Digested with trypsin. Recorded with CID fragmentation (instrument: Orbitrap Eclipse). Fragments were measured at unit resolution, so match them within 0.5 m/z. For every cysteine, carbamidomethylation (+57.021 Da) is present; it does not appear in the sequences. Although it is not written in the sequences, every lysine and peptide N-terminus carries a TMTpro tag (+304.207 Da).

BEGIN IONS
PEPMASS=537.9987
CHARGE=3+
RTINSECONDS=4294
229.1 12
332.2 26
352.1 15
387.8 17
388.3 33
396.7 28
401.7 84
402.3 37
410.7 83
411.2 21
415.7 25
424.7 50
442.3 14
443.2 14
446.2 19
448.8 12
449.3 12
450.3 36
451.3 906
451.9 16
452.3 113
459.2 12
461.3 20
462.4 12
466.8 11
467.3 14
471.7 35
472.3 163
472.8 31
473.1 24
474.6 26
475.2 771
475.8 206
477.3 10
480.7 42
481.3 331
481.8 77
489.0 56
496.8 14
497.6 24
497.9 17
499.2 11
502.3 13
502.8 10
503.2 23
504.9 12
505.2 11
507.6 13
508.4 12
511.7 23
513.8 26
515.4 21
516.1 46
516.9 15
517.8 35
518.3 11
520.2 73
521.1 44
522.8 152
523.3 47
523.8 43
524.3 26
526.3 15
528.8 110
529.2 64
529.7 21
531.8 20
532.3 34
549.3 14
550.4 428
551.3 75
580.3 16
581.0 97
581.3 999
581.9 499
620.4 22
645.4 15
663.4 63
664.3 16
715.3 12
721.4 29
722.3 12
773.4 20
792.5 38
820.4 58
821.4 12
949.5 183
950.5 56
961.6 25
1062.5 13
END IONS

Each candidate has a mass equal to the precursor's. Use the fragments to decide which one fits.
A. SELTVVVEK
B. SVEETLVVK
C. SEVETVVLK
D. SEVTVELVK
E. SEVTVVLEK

Answer: D, SEVTVELVK. Compare the matched b and y ions: 3 for A, 5 for B, 7 for C, 14 for D and 10 for E.

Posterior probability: 99%
Peak annotations:
451.3 → y1
550.4 → y2
663.4 → y3
332.2 → y3(2+)
792.5 → y4
396.7 → y4(2+)
620.4 → b3
721.4 → b4
820.4 → b5
410.7 → b5(2+)
949.5 → b6
475.2 → b6(2+)
531.8 → b7(2+)
581.3 → b8(2+)
503.2 → b2-18
401.7 → b5-18(2+)
522.8 → b7-18(2+)
551.3 → y2 isotope
664.3 → y3 isotope
722.3 → b4 isotope
821.4 → b5 isotope
950.5 → b6 isotope